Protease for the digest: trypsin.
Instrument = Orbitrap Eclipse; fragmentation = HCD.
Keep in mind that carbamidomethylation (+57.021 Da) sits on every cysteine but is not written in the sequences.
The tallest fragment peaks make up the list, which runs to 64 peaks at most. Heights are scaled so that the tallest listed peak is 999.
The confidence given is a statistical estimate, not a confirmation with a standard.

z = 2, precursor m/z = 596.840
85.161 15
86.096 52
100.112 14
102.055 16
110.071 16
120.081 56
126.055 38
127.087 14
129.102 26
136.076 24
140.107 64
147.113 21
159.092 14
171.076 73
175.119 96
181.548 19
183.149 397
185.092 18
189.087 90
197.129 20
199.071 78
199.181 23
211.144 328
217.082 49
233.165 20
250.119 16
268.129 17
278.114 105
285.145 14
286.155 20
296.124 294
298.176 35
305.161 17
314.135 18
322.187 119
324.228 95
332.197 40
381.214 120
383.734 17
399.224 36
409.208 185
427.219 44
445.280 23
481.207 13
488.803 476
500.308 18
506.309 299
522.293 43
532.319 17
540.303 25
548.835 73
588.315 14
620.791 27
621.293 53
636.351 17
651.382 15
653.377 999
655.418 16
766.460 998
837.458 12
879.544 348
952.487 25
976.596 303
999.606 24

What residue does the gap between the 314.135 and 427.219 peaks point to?
The observed gap, 113.084, agrees with the residue mass of leucine or isoleucine (L/I), 113.084.

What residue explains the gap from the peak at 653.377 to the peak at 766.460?
Subtraction gives 113.083, which matches the residue mass of leucine or isoleucine (L/I) (113.084).

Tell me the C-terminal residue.
R, that is, arginine.

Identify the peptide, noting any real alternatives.
ESPLLFK[Propionyl]FR
Confidence: good

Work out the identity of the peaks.
- imm L/I, 86.10
- a1, 102.06
- imm F, 120.08
- y1, 175.12
- PL-CO internal, 183.15
- SP internal, 185.09
- a2, 189.09
- b2-H2O, 199.07
- PL internal, 211.14
- b2, 217.08
- b3-H2O, 296.12
- SPL internal, 298.18
- y2-NH3, 305.16
- b3, 314.14
- y2, 322.19
- PLL internal, 324.23
- FK[Propionyl] internal, 332.20
- y5^2, 383.73
- a4, 399.22
- b4-H2O, 409.21
- b4, 427.22
- LFK[Propionyl] internal, 445.28
- y7^2, 488.80
- y3, 506.31
- b5-H2O, 522.29
- y8^2, 532.32
- b5, 540.30
- y4-NH3, 636.35
- y4, 653.38
- PLLFK[Propionyl] internal, 655.42
- y5, 766.46
- y6, 879.54
- y7, 976.60

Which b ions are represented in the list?
b2, b3, b4 and b5.

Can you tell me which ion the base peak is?
m/z 653.377 represents y4, namely the last 4 residues (FKFR), charge 1+.

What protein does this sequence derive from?
Moesin (MSN, P26038, Homo sapiens), residues 73 to 81.

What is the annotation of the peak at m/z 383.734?
Assignment for m/z 383.734: y5^2, i.e. the last 5 residues (LFKFR), charge 2+.